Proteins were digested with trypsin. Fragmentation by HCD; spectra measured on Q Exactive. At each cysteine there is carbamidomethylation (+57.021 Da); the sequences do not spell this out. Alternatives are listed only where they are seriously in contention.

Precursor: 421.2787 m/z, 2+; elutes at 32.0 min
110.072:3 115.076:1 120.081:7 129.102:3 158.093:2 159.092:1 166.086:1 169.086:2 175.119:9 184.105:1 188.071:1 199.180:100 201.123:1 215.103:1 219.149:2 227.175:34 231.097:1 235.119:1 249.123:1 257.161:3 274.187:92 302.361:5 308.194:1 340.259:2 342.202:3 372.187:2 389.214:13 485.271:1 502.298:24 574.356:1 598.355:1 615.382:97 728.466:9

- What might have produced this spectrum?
  1) LIIIDVR (confidence 0.99)

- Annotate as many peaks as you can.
  158.09	y1-NH3
175.12	y1
199.18	a2
215.10	internal DV
227.18	b2
257.16	y2-NH3
274.19	y2
308.19	y5²⁺
340.26	b3
342.20	internal IID
372.19	y3-NH3
389.21	y3
485.27	y4-NH3
502.30	y4
598.36	y5-NH3
615.38	y5
728.47	y6

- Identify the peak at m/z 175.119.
  Assignment for m/z 175.119: y1, i.e. the last residue (R), charge 1+.

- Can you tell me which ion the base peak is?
  The annotation at m/z 199.180 is a2, which stands for the first 2 residues (LI), charge 1+, minus CO.

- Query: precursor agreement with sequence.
  Calculated m/z: 421.2789; error: -0.5 ppm.

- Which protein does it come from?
  Sulfurtransferase (I8Y58_000048, A0AAN5KNC7), residues 37 to 43 (not unique: other genes encoding it, 4).